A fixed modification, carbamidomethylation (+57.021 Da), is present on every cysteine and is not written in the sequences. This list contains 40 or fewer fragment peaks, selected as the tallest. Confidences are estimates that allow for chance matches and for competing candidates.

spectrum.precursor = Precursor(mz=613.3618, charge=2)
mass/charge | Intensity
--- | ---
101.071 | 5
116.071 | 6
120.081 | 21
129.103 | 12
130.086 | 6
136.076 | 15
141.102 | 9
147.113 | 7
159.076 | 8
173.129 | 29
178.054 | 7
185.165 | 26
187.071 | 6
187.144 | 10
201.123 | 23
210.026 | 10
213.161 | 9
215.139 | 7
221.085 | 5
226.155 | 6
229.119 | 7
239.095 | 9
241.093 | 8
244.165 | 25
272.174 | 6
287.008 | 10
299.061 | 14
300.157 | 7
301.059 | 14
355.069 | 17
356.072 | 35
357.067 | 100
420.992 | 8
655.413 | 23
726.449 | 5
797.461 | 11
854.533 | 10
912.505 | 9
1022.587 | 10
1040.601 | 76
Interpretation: ISLDAAPAVQLK (probable, 90%)
Calculated mass: 1224.7078 Da
Intensity explained: 18%
Peak assignments: a(2) at 173.129, b(2) at 201.123, y(6) at 655.413, y(1)-H2O at 129.103, y(1) at 147.113, y(1)-NH3 at 130.086, y(7) at 726.449, Imm-Q at 101.071

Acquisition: Protein digestion was performed with trypsin. The spectra were recorded on Orbitrap Fusion. These are deconvoluted peaks, so an ion of higher charge, the precursor included, can appear at its 1+ m/z.